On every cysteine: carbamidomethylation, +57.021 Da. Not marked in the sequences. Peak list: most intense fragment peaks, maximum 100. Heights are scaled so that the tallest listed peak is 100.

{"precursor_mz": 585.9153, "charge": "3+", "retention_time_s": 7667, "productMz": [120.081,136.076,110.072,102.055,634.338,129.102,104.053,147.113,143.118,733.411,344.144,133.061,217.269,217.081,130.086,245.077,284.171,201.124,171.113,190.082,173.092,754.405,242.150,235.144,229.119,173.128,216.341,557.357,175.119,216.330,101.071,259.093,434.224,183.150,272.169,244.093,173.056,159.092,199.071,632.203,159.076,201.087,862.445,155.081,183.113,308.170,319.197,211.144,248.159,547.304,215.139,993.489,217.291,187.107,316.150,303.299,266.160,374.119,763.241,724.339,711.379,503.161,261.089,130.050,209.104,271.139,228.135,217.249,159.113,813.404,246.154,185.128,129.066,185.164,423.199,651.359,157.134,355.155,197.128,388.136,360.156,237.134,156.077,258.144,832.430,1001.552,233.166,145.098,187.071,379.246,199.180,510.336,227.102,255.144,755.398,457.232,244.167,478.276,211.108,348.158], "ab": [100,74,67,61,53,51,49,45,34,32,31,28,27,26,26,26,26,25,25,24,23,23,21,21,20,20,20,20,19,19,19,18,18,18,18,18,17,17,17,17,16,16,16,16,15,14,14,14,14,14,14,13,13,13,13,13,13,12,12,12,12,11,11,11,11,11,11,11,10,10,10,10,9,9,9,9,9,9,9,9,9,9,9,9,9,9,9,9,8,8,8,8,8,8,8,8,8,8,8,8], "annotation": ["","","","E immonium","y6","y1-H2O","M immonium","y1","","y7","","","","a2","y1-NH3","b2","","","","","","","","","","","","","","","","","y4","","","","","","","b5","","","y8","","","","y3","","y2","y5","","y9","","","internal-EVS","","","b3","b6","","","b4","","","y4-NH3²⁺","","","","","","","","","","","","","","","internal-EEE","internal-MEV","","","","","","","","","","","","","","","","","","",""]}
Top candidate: DEEEEMMEVSLDATK
Assignment confidence: 99%
Mods: none
Elemental formula: C70H114N16O32S2
Mass error: +0.8 ppm
Share of listed intensity explained: 30%
Protein's organism: Homo sapiens
Order not shown by the fragments: D1-E2

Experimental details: The biological source of the sample is Homo sapiens. Experimental condition: material: brain tissue; clinical group: control. Cleaved with trypsin. Instrument used: Q Exactive HF. Fragmentation used: HCD.